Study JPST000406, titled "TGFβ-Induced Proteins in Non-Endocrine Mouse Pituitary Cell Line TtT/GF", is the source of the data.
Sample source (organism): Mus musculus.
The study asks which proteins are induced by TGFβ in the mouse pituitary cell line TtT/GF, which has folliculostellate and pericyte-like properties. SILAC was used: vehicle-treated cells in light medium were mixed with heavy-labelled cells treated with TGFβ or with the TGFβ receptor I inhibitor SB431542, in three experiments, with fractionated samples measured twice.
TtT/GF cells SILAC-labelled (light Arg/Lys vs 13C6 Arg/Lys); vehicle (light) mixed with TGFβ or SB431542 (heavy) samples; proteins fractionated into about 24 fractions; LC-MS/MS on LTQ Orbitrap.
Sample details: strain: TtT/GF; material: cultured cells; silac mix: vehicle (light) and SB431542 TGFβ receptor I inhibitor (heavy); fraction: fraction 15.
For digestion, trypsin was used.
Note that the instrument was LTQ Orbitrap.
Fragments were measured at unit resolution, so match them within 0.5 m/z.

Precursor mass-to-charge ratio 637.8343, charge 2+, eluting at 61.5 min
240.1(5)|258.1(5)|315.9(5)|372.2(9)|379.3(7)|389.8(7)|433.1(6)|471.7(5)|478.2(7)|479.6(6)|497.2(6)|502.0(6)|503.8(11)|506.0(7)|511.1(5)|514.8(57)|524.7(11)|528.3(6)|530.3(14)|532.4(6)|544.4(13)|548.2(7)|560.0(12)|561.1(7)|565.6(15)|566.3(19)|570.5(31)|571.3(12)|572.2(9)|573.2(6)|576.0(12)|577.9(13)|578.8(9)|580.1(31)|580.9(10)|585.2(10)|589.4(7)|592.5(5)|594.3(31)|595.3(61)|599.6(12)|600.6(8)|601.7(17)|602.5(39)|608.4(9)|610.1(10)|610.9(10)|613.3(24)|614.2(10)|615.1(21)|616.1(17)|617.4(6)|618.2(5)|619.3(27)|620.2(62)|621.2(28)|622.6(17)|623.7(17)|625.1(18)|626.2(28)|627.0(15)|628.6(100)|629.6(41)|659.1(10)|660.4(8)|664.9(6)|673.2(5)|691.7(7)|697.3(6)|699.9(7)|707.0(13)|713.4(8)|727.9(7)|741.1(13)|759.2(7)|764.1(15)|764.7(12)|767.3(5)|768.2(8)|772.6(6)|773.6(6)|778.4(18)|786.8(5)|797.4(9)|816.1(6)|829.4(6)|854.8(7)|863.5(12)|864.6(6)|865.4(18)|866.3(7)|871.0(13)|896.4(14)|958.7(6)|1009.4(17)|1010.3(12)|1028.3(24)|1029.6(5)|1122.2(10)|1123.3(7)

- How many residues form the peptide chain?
  10 residues in total.

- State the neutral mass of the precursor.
  1273.654 Da. Working: subtract the proton mass 1.00728 from the m/z, then multiply by 2.

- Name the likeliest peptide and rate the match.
  1. DMYSHYVLLK(+6) [99%]

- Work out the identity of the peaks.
  628.6 precursor-H2O++, 514.8 y8++, 580.1 y9++, 1028.3 y8+, 778.4 y6+, 865.4 y7+, 1009.4 b8+, 896.4 b7+, 1010.3 b8+ 13C, 797.4 b6+, 379.3 y3+, 866.3 y7+ 13C, 478.2 y4+, 497.2 b4+

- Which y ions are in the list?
  y3, y4, y6, y7, y8 and y9.